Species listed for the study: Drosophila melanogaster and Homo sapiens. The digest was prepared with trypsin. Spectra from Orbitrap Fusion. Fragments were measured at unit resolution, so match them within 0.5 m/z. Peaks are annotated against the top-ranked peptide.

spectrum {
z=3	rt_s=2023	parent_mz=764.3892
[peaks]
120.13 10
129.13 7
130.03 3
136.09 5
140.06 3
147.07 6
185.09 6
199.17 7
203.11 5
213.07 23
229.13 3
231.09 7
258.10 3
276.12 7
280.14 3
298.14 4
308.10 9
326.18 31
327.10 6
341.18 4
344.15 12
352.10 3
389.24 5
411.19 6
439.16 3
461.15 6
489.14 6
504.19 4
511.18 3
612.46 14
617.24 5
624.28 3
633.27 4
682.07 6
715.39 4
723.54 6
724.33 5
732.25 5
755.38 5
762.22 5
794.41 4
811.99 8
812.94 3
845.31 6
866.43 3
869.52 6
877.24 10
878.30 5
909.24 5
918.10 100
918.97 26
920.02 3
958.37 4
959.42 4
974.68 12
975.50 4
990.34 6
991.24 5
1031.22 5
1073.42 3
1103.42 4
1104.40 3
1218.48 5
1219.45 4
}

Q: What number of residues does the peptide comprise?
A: 19 residues long.

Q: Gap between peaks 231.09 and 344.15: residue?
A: Gap: 113.06 | Match: leucine or isoleucine (L/I) | Residue mass: 113.08

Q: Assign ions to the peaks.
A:
| m/z | ion |
|---|---|
| 136.09 | imm Y |
| 147.07 | y1 |
| 203.11 | a2 |
| 213.07 | b2-H2O |
| 231.09 | b2 |
| 258.10 | y2-H2O |
| 276.12 | y2 |
| 308.10 | y5-H2O++ |
| 326.18 | b3-H2O |
| 344.15 | b3 |
| 389.24 | y3 |
| 504.19 | y4 |
| 612.46 | y15+++ |
| 633.27 | y5 |
| 755.38 | y12++ |
| 811.99 | y13++ |
| 869.52 | y14++ |
| 877.24 | y7 |
| 878.30 | y7 isotope |
| 918.10 | y15++ |
| 974.68 | y16++ |
| 990.34 | y8 |
| 991.24 | y8 isotope |
| 1031.22 | y17++ |
| 1103.42 | y9 |
| 1218.48 | y10 |
| 1219.45 | y10 isotope |

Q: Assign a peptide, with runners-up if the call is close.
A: ETIIPDLYKDLLDEEDIEK
ID confidence: firm, 99%